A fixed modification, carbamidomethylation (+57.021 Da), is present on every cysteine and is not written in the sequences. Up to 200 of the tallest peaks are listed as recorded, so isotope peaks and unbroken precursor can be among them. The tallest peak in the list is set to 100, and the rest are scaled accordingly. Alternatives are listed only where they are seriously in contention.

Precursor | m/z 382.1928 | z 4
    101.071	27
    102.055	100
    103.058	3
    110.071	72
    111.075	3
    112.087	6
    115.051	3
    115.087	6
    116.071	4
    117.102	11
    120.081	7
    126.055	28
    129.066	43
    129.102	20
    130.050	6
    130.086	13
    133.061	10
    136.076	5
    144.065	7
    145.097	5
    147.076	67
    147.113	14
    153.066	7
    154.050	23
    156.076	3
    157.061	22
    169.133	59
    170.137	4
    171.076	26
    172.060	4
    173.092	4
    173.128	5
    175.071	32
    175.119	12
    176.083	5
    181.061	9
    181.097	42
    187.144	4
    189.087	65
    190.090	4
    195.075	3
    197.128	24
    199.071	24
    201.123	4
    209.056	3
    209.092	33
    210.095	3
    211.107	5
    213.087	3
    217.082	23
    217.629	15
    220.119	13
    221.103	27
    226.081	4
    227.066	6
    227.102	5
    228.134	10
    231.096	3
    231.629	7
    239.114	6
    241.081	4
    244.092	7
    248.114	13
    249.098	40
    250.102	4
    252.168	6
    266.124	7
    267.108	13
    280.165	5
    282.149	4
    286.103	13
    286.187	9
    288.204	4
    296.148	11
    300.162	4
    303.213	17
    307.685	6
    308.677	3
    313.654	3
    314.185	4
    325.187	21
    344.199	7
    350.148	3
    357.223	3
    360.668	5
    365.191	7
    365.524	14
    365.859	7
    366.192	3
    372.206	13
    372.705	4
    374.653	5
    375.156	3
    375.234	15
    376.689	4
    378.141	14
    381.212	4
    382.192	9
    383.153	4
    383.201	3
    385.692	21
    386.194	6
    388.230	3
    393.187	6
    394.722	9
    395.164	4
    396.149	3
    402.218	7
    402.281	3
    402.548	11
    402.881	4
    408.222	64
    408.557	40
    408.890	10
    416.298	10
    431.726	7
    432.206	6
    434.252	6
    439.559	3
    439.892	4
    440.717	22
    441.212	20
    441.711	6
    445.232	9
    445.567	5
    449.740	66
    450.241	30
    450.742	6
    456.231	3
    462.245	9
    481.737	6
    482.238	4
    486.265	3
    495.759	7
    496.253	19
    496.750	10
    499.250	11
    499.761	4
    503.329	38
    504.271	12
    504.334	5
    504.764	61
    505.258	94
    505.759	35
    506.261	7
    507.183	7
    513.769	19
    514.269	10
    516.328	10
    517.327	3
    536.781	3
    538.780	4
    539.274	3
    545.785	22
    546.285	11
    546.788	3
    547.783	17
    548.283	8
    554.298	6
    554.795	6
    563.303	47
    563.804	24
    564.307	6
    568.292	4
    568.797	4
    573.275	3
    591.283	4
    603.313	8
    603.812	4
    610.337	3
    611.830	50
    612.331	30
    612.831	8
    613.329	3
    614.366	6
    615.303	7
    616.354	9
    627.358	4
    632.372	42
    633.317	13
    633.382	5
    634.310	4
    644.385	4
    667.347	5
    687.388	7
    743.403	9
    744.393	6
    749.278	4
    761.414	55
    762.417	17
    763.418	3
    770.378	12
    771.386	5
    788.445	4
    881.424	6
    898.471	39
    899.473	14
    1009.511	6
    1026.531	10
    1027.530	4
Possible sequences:
#1 SSEPVQHEESIRK (high)
Modified residues: none
Elemental formula: C63H104N20O24
Error: -7.3 ppm
Share of listed intensity explained: 66%
Bonds covered: 11 of 12
Protein match: Tight junction protein 2 (TJP2, Q9UDY2)
Position in protein: 952-964
Labelled peaks: 102.06 E immonium, 505.26 y8-NH3++, 110.07 H immonium, 147.08 a2, 449.74 y7++, 189.09 int(SE-CO), 408.22 y10+++, 504.76 y8-H2O++, 169.13 int(PV-CO), 761.41 y6, 611.83 y10++, 563.30 y9++, 632.37 y5, 249.10 int(HE-H2O), 408.56 y10+++ isotope, 898.47 y7, 503.33 y4, 505.76 y8-NH3++ isotope, 209.09 int(EP-H2O), 175.07 b2, 450.24 y7++ isotope, 612.33 y10++ isotope, 101.07 Q immonium, 563.80 y9++ isotope, 197.13 int(PV), 199.07 int(SE-H2O), 217.08 int(SE), 157.06 b2-H2O, 325.19 int(PVQ), 129.10 y1-H2O, 513.77 y8++, 762.42 y6 isotope, 303.21 y2, 147.11 y1, 378.14 int(HEE-H2O), 899.47 y7 isotope, 286.10 b3-H2O, 130.09 y1-NH3, 372.21 y6-H2O++, 267.11 int(HE), 1026.53 y8, 514.27 y8++ isotope, 416.30 y3, 408.89 y10+++ 2nd isotope, 228.13 int(VQ), 382.19 precursor++++, 286.19 y2-NH3, 462.25 int(PVQH), 743.40 y6-H2O, 603.31 y10-NH3++, 612.83 y10++ 2nd isotope, 506.26 y8-NH3++ 2nd isotope, 365.19 int(VQH), 266.12 int(QH), 239.11 int(HE-CO), 450.74 y7++ 2nd isotope, 614.37 y5-H2O, 554.80 y9-NH3++, 252.17 y4++, 554.30 y9-H2O++, 564.31 y9++ 2nd isotope, 112.09 R-NH3 immonium, 744.39 y6-NH3, 1009.51 y8-NH3, 307.69 y5-H2O++, 227.10 int(EP), 504.33 y4 isotope, 173.13 int(SI-CO), 667.35 y11-H2O++, 170.14 int(PV-CO) isotope, 190.09 int(SE-CO) isotope, 372.71 y6-H2O++ isotope, 250.10 int(HE-H2O) isotope, 201.12 int(SI), 603.81 y10-NH3++ isotope, 1027.53 y8 isotope, 300.16 y7+++, 395.16 int(QHE), 396.15 int(HEE), 111.08 H immonium isotope, 763.42 y6 2nd isotope, 613.33 y10++ 3rd isotope, 366.19 int(VQH) isotope, 210.10 int(EP-H2O) isotope, 103.06 E immonium isotope, 357.22 int(SIR), 486.27 int(ESIR)

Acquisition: Organism: Homo sapiens. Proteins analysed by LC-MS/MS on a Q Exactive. Experimental condition: method: Q Exactive, LC-MS/MS. Peptides were produced with trypsin as the protease. Fragmented by HCD.